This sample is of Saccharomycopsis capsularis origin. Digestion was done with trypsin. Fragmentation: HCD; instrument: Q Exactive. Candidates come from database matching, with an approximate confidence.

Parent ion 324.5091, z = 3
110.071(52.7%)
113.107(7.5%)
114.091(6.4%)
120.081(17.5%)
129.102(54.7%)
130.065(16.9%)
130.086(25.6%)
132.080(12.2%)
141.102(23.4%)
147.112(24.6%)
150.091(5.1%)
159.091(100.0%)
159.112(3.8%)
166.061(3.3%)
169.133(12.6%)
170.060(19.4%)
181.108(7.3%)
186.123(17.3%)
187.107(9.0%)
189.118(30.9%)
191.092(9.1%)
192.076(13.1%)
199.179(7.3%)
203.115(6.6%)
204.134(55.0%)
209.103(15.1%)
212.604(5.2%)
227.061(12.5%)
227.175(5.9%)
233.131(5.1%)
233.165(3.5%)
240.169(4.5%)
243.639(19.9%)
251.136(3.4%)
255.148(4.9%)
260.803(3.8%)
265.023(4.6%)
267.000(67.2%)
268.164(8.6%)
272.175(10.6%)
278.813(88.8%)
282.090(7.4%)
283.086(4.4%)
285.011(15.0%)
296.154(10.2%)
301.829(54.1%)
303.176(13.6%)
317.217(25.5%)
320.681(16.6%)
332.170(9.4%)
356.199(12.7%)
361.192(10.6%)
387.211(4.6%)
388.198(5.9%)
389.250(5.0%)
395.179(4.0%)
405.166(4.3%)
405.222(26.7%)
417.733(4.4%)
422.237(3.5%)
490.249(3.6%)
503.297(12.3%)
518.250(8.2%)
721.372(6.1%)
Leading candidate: M[Oxidation]IAHWLGK, 0.99
Modified residues: oxidation on M1
Molecular formula: C45H70N12O10S
Precursor error: -0.4 ppm
Matched intensity: 45%
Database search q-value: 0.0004
Protein: Aminopeptidase (DASC09_049120, A0AAV5QRS4)
Location: 515-522
Labelled peaks:
* 159.091 = W immonium
* 204.134 = y2
* 129.102 = y1-H2O
* 110.071 = H immonium
* 405.222 = b4-CH4SO
* 130.086 = y1-NH3
* 317.217 = y3
* 147.112 = y1
* 243.639 = y4-NH3 2+
* 186.123 = y2-H2O
* 320.681 = y5 2+
* 303.176 = p-CH4SO 3+
* 356.199 = y6 2+
* 503.297 = y4
* 187.107 = y2-NH3
* 268.164 = b3-CH4SO
* 233.131 = a2
* 395.179 = internal-AHW
* 159.112 = y3 2+